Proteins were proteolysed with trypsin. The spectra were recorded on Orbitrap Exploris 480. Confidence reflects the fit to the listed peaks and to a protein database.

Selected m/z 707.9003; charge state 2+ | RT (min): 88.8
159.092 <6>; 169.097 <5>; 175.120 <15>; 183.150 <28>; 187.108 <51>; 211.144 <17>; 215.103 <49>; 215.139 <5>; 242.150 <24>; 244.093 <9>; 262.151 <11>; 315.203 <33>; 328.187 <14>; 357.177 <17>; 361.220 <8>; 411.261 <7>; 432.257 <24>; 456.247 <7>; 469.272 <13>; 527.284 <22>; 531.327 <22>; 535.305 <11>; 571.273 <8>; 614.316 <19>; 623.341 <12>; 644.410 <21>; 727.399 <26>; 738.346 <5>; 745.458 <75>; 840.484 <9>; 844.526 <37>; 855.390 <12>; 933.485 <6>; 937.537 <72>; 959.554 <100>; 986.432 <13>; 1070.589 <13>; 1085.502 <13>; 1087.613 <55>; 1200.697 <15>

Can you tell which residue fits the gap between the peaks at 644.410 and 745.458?
Difference 101.048, in line with threonine (T) (residue mass 101.048).

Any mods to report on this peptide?
No, there is none to report.

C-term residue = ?
Arginine, symbol R.

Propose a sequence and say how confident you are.
- DVLQDVTLVAVSR [high, 99%]

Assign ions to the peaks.
y1+: 175.120
a2+: 187.108
b2+: 215.103
int(TL): 215.139
int(LQ): 242.150
int(QD): 244.093
y2+: 262.151
b3+: 328.187
int(LQD): 357.177
y3+: 361.220
y4+: 432.257
b4+: 456.247
y5+: 531.327
y10-H2O++: 535.305
b5+: 571.273
y6+: 644.410
y7+: 745.458
y8+: 844.526
y9+: 959.554
y10-NH3+: 1070.589
y10+: 1087.613
y11+: 1200.697